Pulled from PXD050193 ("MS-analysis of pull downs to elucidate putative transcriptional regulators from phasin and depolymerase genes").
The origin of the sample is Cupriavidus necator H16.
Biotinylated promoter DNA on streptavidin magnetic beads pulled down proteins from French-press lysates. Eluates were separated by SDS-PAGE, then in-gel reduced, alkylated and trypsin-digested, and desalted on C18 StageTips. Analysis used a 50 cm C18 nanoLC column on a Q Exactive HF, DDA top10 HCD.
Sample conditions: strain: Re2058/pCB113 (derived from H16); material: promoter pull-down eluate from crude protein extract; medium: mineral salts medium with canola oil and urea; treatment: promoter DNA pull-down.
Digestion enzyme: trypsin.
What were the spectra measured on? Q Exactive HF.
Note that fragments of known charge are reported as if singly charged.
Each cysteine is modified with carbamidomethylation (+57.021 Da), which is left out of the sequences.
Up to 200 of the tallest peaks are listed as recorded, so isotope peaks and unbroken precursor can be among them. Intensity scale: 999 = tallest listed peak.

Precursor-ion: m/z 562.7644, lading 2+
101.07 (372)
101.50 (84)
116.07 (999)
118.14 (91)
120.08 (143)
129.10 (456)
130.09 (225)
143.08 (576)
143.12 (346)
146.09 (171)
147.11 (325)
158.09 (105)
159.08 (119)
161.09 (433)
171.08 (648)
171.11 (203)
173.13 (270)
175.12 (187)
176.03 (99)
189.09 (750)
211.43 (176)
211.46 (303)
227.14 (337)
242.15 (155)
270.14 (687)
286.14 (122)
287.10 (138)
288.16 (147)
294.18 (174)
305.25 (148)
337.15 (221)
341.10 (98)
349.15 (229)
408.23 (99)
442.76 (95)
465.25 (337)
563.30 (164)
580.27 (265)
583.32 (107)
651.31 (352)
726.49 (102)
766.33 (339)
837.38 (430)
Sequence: STVADAN[Deamidated]GNFK
Match confidence: firm, 99%
Modifications: deamidation on N7; Elemental formula: C47H73N13O19; Theoretical neutral mass: 1123.5146 Da; Precursor mass error: -0.3 ppm; Share of listed intensity explained: 56%; Bonds covered: 9 of 10; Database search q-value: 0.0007; Measured neutral mass: 1123.514 Da
Peak labels: 120.08 immonium F; 129.10 y1-H2O; 130.09 y1-NH3; 143.12 internal-VA-CO; 147.11 y1; 161.09 a2; 171.08 b2-H2O; 171.11 internal-VA; 189.09 b2; 270.14 b3-H2O; 286.14 internal-VAD; 287.10 internal-N[Deamidated]GN; 288.16 b3; 294.18 y2; 408.23 y3; 465.25 y4; 580.27 y5; 651.31 y6; 766.33 y7; 837.38 y8